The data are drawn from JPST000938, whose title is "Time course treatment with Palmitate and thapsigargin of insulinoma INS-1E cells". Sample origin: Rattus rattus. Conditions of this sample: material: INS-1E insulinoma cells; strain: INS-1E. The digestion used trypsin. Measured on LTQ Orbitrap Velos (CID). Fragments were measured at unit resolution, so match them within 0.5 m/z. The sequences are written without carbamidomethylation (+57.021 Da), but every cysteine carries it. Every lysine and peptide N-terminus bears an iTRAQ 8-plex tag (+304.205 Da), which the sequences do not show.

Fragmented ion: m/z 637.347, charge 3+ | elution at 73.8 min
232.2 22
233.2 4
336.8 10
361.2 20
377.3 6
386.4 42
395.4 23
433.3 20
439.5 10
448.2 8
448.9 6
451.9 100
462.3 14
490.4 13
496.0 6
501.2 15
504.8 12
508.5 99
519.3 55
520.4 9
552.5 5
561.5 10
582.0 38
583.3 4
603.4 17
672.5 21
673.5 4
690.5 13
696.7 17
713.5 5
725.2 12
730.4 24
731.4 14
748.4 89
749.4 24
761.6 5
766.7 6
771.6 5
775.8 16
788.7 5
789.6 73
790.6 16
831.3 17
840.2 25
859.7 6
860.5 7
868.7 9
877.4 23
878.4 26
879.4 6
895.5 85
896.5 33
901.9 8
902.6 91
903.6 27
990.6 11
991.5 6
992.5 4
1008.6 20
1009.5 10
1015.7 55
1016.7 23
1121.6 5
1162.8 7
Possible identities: {"QGLSVLLFNDGTEGR": "99%"}
Molecular formula: C76[13C]7H136N23[15N]O27
Theoretical neutral mass: 1909.0212 Da
Bond coverage: 13 of 14
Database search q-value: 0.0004
Source protein: Phosphoacetylglucosamine mutase (Pgm3, A6I1U8)
Protein positions: 230-244
Observed mass: 1909.019 Da
Peak assignments: 232.2 = y2, 361.2 = y3, 433.3 = b1, 448.2 = y8^2, 451.9 = b6^2, 462.3 = y4, 490.4 = b2, 496.0 = y9-H2O^2, 501.2 = y5-H2O, 504.8 = y9^2, 508.5 = b7^2, 519.3 = y5, 520.4 = y5+i, 552.5 = y10-H2O^2, 561.5 = y10^2, 582.0 = b8^2, 603.4 = b3, 672.5 = b4-H2O, 690.5 = b4, 696.7 = b10^2, 725.2 = b11^2, 730.4 = y14-H2O^2 or y7-H2O, 748.4 = y7, 749.4 = y7+i, 761.6 = a5, 771.6 = b5-H2O, 775.8 = b12^2, 789.6 = b5, 790.6 = b5+i, 840.2 = b13^2, 859.7 = b14-H2O^2, 868.7 = b14^2, 877.4 = y8-H2O, 878.4 = y8-NH3, 879.4 = y8-NH3+i, 895.5 = y8, 896.5 = y8+i, 902.6 = b6, 903.6 = b6+i, 1008.6 = y9, 1009.5 = y9+i, 1015.7 = b7, 1016.7 = b7+i, 1121.6 = y10, 1162.8 = b8